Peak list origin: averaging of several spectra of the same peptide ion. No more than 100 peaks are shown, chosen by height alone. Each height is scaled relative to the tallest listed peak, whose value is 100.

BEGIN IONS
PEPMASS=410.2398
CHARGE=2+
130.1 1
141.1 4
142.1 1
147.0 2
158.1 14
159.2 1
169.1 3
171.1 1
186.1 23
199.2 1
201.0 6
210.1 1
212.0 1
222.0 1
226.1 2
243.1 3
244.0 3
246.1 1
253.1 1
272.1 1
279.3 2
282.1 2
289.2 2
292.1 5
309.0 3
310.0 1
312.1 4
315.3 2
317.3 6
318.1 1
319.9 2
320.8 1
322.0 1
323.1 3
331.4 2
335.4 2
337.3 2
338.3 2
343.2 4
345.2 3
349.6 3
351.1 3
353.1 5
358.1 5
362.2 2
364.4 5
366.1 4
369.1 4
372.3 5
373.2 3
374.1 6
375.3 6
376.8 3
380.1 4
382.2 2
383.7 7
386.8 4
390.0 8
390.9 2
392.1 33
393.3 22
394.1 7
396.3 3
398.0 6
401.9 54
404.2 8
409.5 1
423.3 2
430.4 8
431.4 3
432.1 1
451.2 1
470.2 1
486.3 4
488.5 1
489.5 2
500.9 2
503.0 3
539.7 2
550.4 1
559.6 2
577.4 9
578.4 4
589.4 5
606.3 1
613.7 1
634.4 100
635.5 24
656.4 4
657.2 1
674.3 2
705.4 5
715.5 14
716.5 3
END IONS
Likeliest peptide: NAGFLGLK
Chance of being right: 99%
PTMs: none
Share of listed intensity explained: 39%
Protein match: SAGA complex/NuA4 acetyltransferase complex subunit Tra1 (tra1, Q9HFE8)
Protein positions: 1132-1139
Taxon: Schizosaccharomyces pombe
Interpreted peaks: 317.3 y3, 430.4 y4, 577.4 y5, 634.4 y6, 705.4 y7, 186.1 b2, 243.1 b3, 169.1 b2-NH3, 486.3 b5-NH3, 656.4 b7-NH3, 158.1 a2, 431.4 y4 iso1, 578.4 y5 iso1, 635.5 y6 iso1

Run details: The origin of the sample is Schizosaccharomyces pombe. Fragmented by CID. Fragments were measured at unit resolution, so match them within 0.5 m/z.